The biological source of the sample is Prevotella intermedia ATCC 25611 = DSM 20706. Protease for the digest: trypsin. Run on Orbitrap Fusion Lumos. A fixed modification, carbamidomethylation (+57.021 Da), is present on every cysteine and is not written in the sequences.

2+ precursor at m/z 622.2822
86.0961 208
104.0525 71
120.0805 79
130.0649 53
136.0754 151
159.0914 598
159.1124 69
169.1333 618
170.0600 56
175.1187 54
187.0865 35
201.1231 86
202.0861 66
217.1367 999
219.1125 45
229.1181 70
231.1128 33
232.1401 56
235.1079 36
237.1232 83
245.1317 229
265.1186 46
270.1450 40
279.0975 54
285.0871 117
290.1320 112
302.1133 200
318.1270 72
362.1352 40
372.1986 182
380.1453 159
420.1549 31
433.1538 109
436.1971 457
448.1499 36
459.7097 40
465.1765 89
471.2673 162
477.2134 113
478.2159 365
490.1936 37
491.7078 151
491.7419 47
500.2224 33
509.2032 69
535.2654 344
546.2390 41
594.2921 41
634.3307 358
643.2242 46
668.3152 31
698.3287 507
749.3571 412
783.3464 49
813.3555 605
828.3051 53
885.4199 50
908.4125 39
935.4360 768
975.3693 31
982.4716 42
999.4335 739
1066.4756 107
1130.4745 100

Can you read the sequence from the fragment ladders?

Precursor m/z = 622.2822, charge = 2+, neutral mass = 1242.550 Da.

y ladder, starting at 19.018 for water plus a proton, read from the C-terminus:
y1 175.1187: +156.1009 = R
y2 232.1401: +57.0214 = G
y4 436.1971: +204.0570 = a gap (could be G + M(+15.99), in either order)
y5 535.2654: +99.0683 = V
y6 698.3287: +163.0633 = Y
y7 813.3555: +115.0268 = D
y8 999.4335: +186.0780 = W
y9 1130.4745: +131.0410 = M
Remaining mass between the last y ion and MH+: 113.08 = L/I

The b ladder begins at 1.007 (a proton) and is read from the N-terminus:
b2 245.1317: +244.1244 = a gap (could be F + P, or L/I + M, in either order)
b4 546.2390: +301.1073 = a gap (could be D + W, in either order)

Result: LMWDYV[204.0570 Da]GR, incomplete where a mass is shown. Mass does not tell L from I, so L stands for either.

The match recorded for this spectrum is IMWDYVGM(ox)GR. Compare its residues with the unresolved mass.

204.0570 = GM(ox) (calculated 204.057)
Whole peptide: calculated 1242.553 Da, measured 1242.550.

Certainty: 99%
Assignments:
- 175.1187: y(1)+
- 232.1401: y(2)+
- 436.1971: y(4)+
- 535.2654: y(5)+
- 698.3287: y(6)+
- 813.3555: y(7)+
- 999.4335: y(8)+
- 500.2224: y(8)++
- 1130.4745: y(9)+
- 245.1317: b(2)+
- 546.2390: b(4)+
- 372.1986: y(4)-CH4SO+
- 471.2673: y(5)-CH4SO+
- 634.3307: y(6)-CH4SO+
- 749.3571: y(7)-CH4SO+
- 935.4360: y(8)-CH4SO+
- 491.7078: y(8)-NH3++
- 1066.4756: y(9)-CH4SO+
- 217.1367: a(2)+
- 279.0975: internal DY
- 290.1320: internal MW-CO
- 302.1133: internal WD
- 318.1270: internal MW
- 433.1538: internal MWD
- 465.1765: internal WDY
- 86.0961: imm L/I
- 104.0525: imm M
- 136.0754: imm Y
- 159.0914: imm W